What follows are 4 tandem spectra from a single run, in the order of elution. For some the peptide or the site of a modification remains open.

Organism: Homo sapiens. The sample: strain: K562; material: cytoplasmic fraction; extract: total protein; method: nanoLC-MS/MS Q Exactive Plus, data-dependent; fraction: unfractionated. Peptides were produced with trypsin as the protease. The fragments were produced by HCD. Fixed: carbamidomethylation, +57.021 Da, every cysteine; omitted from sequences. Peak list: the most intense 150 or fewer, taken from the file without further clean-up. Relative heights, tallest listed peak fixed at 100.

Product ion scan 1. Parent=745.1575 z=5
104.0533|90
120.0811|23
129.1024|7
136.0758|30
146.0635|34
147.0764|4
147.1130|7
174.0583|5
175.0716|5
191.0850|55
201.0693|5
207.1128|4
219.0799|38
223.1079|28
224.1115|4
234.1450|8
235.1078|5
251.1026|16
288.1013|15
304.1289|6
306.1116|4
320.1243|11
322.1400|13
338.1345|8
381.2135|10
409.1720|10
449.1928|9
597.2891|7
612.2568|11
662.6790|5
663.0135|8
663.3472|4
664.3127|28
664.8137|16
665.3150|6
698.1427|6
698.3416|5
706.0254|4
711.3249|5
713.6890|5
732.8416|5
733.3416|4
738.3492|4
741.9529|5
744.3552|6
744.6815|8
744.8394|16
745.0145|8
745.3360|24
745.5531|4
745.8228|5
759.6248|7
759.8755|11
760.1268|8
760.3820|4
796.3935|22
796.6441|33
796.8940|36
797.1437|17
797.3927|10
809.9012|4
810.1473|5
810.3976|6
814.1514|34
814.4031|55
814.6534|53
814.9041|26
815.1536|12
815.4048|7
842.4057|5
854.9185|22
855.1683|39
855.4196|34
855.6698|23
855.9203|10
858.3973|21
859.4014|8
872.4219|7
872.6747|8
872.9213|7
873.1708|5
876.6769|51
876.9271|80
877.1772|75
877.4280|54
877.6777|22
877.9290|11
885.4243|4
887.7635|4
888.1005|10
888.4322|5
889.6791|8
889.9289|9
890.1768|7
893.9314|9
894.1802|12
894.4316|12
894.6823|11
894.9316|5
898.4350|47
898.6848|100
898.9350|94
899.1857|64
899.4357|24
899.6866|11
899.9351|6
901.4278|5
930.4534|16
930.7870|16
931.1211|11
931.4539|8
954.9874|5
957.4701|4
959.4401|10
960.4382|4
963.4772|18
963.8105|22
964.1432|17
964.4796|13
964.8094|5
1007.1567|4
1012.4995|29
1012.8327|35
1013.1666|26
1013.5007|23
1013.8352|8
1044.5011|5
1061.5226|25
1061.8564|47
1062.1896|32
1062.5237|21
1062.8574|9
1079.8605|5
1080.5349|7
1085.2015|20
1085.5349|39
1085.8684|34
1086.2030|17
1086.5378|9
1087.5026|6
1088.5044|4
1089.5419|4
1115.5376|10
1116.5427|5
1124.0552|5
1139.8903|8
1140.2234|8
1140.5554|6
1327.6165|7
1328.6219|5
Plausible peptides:
#1 MSSYAFFVQTCREEHKKKHPDSSVNFAEFSK	almost certain
Mods: only the fixed ones
Bond coverage: 17 of 30
Precursor neutral mass: 3720.751 Da
What each peak is:
104.05 → imm. M
191.09 → a2
1061.86 → y26^3+ isotope
1085.53 → y27^3+ isotope
219.08 → b2
796.89 → y14^2+
1012.83 → y25^3+ isotope
1085.87 → y27^3+ 2nd isotope
1062.19 → y26^3+ 2nd isotope
136.08 → imm. Y
1012.50 → y25^3+
664.31 → y12^2+
1013.17 → y25^3+ 2nd isotope
1061.52 → y26^3+
120.08 → imm. F
1013.50 → y25^3+ 3rd isotope
963.81 → y24^3+ isotope
1062.52 → y26^3+ 3rd isotope
1085.20 → y27^3+
963.48 → y24^3+
1086.20 → y27^3+ 3rd isotope
964.14 → y24^3+ 2nd isotope
664.81 → y12^2+ isotope
930.79 → y23^3+ isotope
930.45 → y23^3+
288.10 → b3-H2O
964.48 → y24^3+ 3rd isotope
322.14 → internal SYA
931.12 → y23^3+ 2nd isotope
320.12 → internal SSY-H2O
797.39 → y14^2+ isotope
1115.54 → y10
409.17 → internal SSYA
888.10 → y22^3+ isotope
381.21 → y3
931.45 → y23^3+ 3rd isotope
338.13 → internal SSY
234.15 → y2
663.01 → y17^3+ isotope
129.10 → y1-H2O
1327.62 → y12
147.11 → y1
665.32 → y12^2+ 2nd isotope
304.13 → internal SYA-H2O
888.43 → y22^3+ 2nd isotope
1328.62 → y12 isotope
1116.54 → y10 isotope
732.84 → y13^2+
662.68 → y17^3+
842.41 → y7
201.07 → b2-H2O
887.76 → y22^3+
663.35 → y17^3+ 2nd isotope
733.34 → y13^2+ isotope
306.11 → b3

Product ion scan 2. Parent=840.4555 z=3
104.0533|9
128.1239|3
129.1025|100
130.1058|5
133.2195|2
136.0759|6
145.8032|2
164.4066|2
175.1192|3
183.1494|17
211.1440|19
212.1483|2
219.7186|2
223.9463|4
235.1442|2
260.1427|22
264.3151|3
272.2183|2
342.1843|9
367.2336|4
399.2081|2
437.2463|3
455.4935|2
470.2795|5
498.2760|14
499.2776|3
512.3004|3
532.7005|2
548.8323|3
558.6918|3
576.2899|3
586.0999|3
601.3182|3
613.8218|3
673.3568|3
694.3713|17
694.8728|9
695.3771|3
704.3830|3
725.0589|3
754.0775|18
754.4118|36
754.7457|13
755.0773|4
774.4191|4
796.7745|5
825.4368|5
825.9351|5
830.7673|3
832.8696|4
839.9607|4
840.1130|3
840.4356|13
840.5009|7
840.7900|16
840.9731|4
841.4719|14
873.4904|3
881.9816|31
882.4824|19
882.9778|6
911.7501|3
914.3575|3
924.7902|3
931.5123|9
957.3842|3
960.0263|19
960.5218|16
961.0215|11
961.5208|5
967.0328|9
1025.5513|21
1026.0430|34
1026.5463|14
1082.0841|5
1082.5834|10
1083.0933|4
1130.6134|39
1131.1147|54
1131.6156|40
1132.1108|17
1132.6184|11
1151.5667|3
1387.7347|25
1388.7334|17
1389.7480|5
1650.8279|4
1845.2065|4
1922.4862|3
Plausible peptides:
#1 MKPLMGVIYVPLTDKEKQWSR	almost certain
Mods: none
Bond coverage: 12 of 20
Precursor neutral mass: 2518.345 Da
What each peak is:
1131.11 → y19^2+ isotope
1131.62 → y19^2+ 2nd isotope
1130.61 → y19^2+
754.41 → y19^3+ isotope
881.98 → y14^2+
1387.73 → y11
260.14 → b2
1025.55 → y17^2+
960.03 → y16^2+
882.48 → y14^2+ isotope
754.08 → y19^3+
1132.11 → y19^2+ 3rd isotope
694.37 → y11^2+
1388.73 → y11 isotope
960.52 → y16^2+ isotope
498.28 → internal PLMGV
754.75 → y19^3+ 2nd isotope
961.02 → y16^2+ 2nd isotope
1082.58 → y18^2+ isotope
104.05 → imm. M
694.87 → y11^2+ isotope
342.18 → internal PLM
931.51 → y15^2+
136.08 → imm. Y
882.98 → y14^2+ 2nd isotope
470.28 → b4
1082.08 → y18^2+
825.94 → y13^2+ isotope
825.44 → y13^2+
796.77 → y20^3+
1389.75 → y11 2nd isotope
961.52 → y16^2+ 3rd isotope
1083.09 → y18^2+ 2nd isotope
755.08 → y19^3+ 3rd isotope
704.38 → y5
175.12 → y1
695.38 → y11^2+ 2nd isotope
576.29 → y4
499.28 → internal PLMGV isotope
601.32 → b5
399.21 → internal PLMG

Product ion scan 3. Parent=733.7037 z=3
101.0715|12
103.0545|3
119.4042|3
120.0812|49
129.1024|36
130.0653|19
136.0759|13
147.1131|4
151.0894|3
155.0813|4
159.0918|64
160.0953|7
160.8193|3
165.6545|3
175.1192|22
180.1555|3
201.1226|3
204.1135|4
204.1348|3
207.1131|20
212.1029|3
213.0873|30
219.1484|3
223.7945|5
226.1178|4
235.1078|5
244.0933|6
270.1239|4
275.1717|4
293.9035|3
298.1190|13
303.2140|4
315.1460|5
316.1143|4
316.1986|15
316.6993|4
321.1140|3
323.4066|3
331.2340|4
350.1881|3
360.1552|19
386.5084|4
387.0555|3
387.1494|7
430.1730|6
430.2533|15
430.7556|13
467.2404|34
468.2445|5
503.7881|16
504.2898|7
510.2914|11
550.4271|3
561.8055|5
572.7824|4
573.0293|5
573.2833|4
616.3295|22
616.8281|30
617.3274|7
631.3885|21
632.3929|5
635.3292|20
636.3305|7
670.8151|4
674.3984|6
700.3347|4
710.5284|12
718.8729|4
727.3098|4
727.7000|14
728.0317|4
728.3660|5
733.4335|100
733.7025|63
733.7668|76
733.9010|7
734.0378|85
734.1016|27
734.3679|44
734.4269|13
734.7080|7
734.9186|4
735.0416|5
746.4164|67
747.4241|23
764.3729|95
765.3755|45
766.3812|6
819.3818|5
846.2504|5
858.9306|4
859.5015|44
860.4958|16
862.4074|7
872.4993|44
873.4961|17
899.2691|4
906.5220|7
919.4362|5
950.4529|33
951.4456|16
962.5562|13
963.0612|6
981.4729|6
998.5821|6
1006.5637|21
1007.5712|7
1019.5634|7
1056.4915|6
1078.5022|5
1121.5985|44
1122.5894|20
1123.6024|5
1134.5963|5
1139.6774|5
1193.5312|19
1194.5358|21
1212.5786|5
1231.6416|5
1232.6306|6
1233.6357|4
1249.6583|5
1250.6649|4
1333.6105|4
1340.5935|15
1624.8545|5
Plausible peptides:
#1 RFYPAEWQDFLDSLQKR	almost certain
Mods: none
Bond coverage: 11 of 16
Precursor neutral mass: 2198.089 Da
What each peak is:
764.37 → b6
734.04 → p^3+ isotope
746.42 → y6
159.09 → imm. W
733.70 → p^3+
120.08 → imm. F
765.38 → b6 isotope
1121.60 → y9
734.37 → p^3+ 2nd isotope
859.50 → y7
467.24 → b3
950.45 → b7
616.83 → y10-H2O^2+ isotope
747.42 → y6 isotope
175.12 → y1
616.33 → y10-H2O^2+
1194.54 → b9 isotope
1006.56 → y8
631.39 → y5
635.33 → b5
1193.53 → b9
503.79 → y8^2+
430.25 → y7^2+
316.20 → y5^2+
1340.59 → b10
727.70 → p-H2O^3+
430.76 → y7^2+ isotope
136.08 → imm. Y
101.07 → imm. Q
160.10 → imm. W isotope
1007.57 → y8 isotope
734.71 → p^3+ 3rd isotope
504.29 → y8^2+ isotope
617.33 → y10-H2O^2+ 2nd isotope
636.33 → b5 isotope
244.09 → internal QD
430.17 → internal WQD
1232.63 → y10-NH3
766.38 → b6 2nd isotope
728.37 → p-H2O^3+ 2nd isotope
1231.64 → y10-H2O
315.15 → internal WQ
1249.66 → y10
632.39 → y5 isotope
819.38 → b13-H2O^2+
468.24 → b3 isotope
1078.50 → b8
727.31 → internal PAEWQD
1250.66 → y10 isotope
728.03 → p-H2O^3+ isotope
303.21 → y2
1233.64 → y10-NH3 isotope
316.70 → y5^2+ isotope
201.12 → internal SL

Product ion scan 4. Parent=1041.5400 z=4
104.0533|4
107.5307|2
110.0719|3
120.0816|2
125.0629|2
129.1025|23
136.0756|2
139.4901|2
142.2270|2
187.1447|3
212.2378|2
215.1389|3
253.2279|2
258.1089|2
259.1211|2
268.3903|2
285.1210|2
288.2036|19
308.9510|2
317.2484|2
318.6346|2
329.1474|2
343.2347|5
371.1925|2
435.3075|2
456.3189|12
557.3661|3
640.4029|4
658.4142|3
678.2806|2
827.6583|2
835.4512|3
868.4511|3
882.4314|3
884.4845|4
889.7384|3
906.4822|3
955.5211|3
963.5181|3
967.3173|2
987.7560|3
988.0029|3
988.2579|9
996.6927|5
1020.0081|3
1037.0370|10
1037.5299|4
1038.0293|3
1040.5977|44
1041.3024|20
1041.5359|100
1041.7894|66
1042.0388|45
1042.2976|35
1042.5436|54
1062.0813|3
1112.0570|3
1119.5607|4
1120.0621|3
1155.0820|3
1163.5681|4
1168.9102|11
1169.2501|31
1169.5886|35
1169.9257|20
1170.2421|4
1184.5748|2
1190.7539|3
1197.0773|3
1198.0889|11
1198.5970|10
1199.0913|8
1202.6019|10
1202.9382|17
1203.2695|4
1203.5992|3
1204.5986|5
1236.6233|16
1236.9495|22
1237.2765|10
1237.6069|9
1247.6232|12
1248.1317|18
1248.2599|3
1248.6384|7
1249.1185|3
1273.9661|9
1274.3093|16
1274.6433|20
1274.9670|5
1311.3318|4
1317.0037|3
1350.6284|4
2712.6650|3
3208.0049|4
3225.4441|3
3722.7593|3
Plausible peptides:
#1 TLKLTTPTYGDLNHLVSATMSGVTTCLRFPGQLNADLR via the M+1 peak	about even
#2 TLKLTTPTYGDLNHLVSATMSGVTTCLRFPGQ[Deamidated]LNADLR	less likely
#3 TLKLTTPTYGDLNHLVSATMSGVTTCLRFPGQLN[Deamidated]ADLR	less likely
Precursor neutral mass: 4162.131 Da (M+1 peak)
What each peak is for the first candidate:
1169.59 → y32^3+ 2nd isotope
1169.25 → y32^3+ isotope
1169.93 → y32^3+ 3rd isotope
1274.64 → y35^3+ 2nd isotope
288.20 → y2
1248.13 → y23^2+ isotope
1202.94 → y33^3+ isotope
1274.31 → y35^3+ isotope
456.32 → b4
1247.62 → y23^2+
1198.09 → y22^2+
1168.91 → y32^3+
1037.04 → p-NH3^4+
1202.60 → y33^3+
1198.60 → y22^2+ isotope
1273.97 → y35^3+
988.26 → y36^4+ 2nd isotope
1199.09 → y22^2+ 2nd isotope
1248.64 → y23^2+ 2nd isotope
343.23 → b3
1274.97 → y35^3+ 3rd isotope
1203.27 → y33^3+ 2nd isotope
640.40 → b6-H2O
884.48 → b16^2+
104.05 → imm. M
1203.60 → y33^3+ 3rd isotope
215.14 → b2
987.76 → y36^4+
187.14 → a2
658.41 → b6
988.00 → y36^4+ isotope
557.37 → b5
868.45 → b25^3+
110.07 → imm. H
963.52 → b18^2+
120.08 → imm. F
136.08 → imm. Y